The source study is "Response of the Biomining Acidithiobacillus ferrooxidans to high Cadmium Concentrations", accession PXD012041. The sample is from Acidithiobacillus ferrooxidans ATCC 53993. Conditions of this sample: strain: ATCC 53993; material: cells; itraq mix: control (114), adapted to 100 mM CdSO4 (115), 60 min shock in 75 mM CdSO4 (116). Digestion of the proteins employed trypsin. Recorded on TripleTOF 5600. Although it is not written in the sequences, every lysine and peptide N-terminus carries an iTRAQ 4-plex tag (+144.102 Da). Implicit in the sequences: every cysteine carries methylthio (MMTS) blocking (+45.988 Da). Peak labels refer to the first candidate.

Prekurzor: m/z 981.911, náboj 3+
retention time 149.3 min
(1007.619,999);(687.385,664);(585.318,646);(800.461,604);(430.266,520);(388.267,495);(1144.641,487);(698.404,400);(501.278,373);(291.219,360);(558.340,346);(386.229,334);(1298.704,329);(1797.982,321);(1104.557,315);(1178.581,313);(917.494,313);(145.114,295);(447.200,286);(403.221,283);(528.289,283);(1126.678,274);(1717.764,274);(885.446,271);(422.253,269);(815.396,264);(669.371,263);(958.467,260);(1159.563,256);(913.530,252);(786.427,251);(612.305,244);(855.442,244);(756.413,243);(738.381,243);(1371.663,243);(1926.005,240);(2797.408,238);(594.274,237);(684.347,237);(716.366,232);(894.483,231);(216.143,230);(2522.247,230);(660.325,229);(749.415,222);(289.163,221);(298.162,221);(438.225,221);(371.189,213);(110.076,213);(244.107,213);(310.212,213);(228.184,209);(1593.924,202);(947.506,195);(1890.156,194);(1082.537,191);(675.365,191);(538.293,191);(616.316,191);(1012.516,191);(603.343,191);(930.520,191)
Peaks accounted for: 291.22 y1 +K, 422.25 y2 +M, 585.32 y3 +Y, 698.40 y4 +L, 216.14 b1 +A, 558.34 b4 +TIQ, 687.39 b5 +E, 800.46 b6 +L, 913.53 b7 +I, 1298.70 b10 +QEQ, 669.37 b5-H2O, 371.19 internal IQE
Suggested sequence: ATIQELIQEQVQKH(+15.99)PVVLYMK (0.75); else ATIQELIQEQVQKHP(+15.99)VVLYMK (0.25)
The peaks do not settle the modification site.
Source protein: Glutaredoxin (A4H96_01850, A0A179BP34); Protein's organism: Acidithiobacillus ferrooxidans; Measured neutral mass: 2942.711 Da